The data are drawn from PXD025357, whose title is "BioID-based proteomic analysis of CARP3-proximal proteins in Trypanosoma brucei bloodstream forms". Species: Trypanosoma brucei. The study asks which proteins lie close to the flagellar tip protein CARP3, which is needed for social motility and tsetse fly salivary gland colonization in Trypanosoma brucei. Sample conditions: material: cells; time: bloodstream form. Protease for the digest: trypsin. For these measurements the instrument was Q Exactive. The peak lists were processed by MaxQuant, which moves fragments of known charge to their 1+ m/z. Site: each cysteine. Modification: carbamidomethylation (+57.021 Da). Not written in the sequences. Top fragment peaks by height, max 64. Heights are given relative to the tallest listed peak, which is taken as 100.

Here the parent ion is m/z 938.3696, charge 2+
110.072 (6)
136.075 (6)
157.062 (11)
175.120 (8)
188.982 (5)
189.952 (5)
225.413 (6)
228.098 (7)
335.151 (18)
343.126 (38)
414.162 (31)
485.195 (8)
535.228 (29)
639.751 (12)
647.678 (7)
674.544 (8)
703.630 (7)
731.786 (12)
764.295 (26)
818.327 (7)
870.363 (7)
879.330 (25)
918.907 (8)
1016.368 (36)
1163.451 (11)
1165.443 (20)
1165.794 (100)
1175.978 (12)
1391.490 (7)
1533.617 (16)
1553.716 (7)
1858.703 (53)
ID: [Formyl]-QADAANNFHDNDAECR, 0.90
Chemical formula: C73H106N26O31S
Error: +0.5 ppm
Bond coverage: 12 of 15
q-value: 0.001
From protein: Variant surface glycoprotein MITAT 1.2 (P26332)
Species: Trypanosoma brucei
Stretches of unproven order: N11-D12, A13-E14
Identified fragments: 110.072 = immonium H, 157.062 = b1, 175.120 = y1, 228.098 = b2, 335.151 = y2, 343.126 = b3, 414.162 = b4, 485.195 = b5, 535.228 = y4, 731.786 = y12^2+, 764.295 = y6, 879.330 = y7, 1016.368 = y8, 1163.451 = y9, 1533.617 = y13